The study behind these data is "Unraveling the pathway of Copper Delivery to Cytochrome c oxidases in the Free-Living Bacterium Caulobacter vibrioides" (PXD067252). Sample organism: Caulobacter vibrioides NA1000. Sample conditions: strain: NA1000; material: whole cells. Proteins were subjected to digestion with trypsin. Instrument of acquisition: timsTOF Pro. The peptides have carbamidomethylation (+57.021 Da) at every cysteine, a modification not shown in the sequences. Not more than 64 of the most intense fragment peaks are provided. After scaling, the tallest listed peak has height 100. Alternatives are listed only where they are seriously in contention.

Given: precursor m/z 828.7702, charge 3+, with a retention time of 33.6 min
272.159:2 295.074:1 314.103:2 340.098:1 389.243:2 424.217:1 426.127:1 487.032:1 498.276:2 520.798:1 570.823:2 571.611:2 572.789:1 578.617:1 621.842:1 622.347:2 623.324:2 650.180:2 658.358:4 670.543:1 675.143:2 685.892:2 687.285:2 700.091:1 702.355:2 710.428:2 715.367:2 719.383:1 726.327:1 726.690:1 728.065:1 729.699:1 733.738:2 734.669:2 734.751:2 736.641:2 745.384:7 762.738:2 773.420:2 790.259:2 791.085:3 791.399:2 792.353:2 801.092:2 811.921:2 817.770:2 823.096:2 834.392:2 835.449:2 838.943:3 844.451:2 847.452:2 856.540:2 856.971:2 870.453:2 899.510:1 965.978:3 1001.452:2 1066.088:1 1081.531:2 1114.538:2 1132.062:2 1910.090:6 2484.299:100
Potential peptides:
1) NGDASEIKGELKPSTLVSPGDTIR, probability 90%
Modifications: none; Formula: C105H178N30O39; Calculated monoisotopic mass: 2483.2867 Da; Error: +0.8 ppm; Matched intensity: 60%; Cleavages seen: 8 of 23; Organism: Caulobacter vibrioides; Residues the ladder does not order: N1-I7, G9-E10, P13-L16, P19-R24
Interpreted peaks:
520.798: y10-H2O++
621.842: y12++
622.347: y12++ M+1
658.358: y6+
685.892: y13++
687.285: b7+
745.384: y7+
811.921: b16-H2O++
823.096: precursor-NH3+++
835.449: y16++
844.451: y8+
870.453: b17++
899.510: y17++
1001.452: b10+
1114.538: b11+
2484.299: precursor+